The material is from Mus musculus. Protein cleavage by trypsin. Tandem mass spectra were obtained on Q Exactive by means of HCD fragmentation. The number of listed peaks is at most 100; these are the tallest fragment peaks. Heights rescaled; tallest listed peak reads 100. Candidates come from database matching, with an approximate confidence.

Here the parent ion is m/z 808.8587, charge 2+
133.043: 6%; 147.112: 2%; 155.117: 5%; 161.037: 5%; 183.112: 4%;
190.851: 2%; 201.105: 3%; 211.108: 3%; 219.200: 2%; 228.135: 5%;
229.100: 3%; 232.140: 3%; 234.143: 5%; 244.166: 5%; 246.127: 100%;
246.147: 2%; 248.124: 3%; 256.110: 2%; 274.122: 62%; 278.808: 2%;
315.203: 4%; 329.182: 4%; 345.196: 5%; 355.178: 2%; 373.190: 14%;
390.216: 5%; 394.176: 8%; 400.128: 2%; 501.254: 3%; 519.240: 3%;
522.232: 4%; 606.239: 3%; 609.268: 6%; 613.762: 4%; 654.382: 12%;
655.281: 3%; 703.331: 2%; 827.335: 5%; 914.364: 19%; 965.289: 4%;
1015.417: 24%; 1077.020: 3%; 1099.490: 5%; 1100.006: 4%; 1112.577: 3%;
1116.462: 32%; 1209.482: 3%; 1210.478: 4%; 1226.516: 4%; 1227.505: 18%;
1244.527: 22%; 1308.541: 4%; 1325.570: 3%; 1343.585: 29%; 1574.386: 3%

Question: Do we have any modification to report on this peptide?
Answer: Yes. What should be reported: carbamidomethylation on C1, dioxidation on W8 and carbamidomethylation on C11.

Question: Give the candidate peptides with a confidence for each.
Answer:
1. C[Carbamidomethyl]IVQTTSW[Dioxidation]SQC[Carbamidomethyl]SK | 90%

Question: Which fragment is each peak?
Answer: 246.127 -> a2; 274.122 -> b2; 1116.462 -> y9; 1343.585 -> y11; 1015.417 -> y8; 1244.527 -> y10; 914.364 -> y7; 1227.505 -> y10-NH3; 373.190 -> b3; 394.176 -> y3; 133.043 -> a1; 609.268 -> y5; 827.335 -> y6; 228.135 -> int(VQ); 234.143 -> y2; 345.196 -> a3; 522.232 -> y4; 1226.516 -> y10-H2O; 329.182 -> int(VQT); 613.762 -> y10-H2O^2; 1325.570 -> y11-H2O; 501.254 -> b4; 703.331 -> b6; 147.112 -> y1; 256.110 -> b2-H2O; 355.178 -> b3-H2O

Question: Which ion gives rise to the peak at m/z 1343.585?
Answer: Ion y11 is the peak at m/z 1343.585: the last 11 residues (VQTTSWSQCSK), charge 1+.

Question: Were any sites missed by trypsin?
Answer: Missed sites: 0.

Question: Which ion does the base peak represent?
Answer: m/z 246.127 is assigned as a2, that is, the first 2 residues (CI), charge 1+, minus CO.